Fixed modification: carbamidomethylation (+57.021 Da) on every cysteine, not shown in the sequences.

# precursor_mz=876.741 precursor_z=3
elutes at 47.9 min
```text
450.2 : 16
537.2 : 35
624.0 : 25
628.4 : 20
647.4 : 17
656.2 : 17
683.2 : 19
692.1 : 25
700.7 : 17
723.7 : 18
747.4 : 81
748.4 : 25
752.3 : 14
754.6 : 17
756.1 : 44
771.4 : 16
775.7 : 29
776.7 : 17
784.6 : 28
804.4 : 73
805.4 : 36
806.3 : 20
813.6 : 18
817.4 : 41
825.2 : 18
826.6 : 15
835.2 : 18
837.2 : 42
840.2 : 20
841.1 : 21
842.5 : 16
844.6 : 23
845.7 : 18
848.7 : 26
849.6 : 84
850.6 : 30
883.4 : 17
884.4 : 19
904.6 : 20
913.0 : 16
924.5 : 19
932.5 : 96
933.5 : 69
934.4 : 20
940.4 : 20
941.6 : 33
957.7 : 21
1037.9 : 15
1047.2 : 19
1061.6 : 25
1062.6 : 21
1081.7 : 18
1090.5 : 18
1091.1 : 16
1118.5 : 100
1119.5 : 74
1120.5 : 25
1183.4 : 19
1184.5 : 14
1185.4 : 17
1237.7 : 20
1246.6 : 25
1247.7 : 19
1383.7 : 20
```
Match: ELENHFLGGGEAGAQGEAGGPLSSTS[Formyl]K
Confidence: outside chance
Also possible: ELENHFLGGGEAGAQGEAGGPLSS[Formyl]TSK (outside chance); ELENHFLGGGEAGAQGEAGGPLSST[Formyl]SK (outside chance); ELENHFLGGGEAGAQGEAGGPLS[Formyl]STSK (outside chance)
Observed mass: 2627.201 Da
Interpreted peaks (first sequence): 450.2 = y4 | 537.2 = y5 | 624.0 = y13^2 | 647.4 = b13-H2O^2 | 656.2 = b13^2 | 692.1 = b14^2 | 723.7 = y16^2 | 747.4 = y7 | 748.4 = y7 isotope | 756.1 = b15^2 | 784.6 = b16^2 | 804.4 = y8 | 805.4 = y8 isotope | 883.4 = b7 | 884.4 = b18^2 | 913.0 = b19^2 | 932.5 = y10 | 933.5 = y10 isotope | 940.4 = b8 | 941.6 = b20^2 | 1061.6 = y11 | 1062.6 = y11 isotope | 1090.5 = b23^2 | 1118.5 = y12 | 1119.5 = y12 isotope | 1246.6 = y13 | 1247.7 = y13 isotope

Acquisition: Species in the dataset: Mus musculus and Rattus norvegicus. The proteins were cleaved with trypsin. How were the ions fragmented? By CID. Fragment m/z values are accurate only to about 0.5.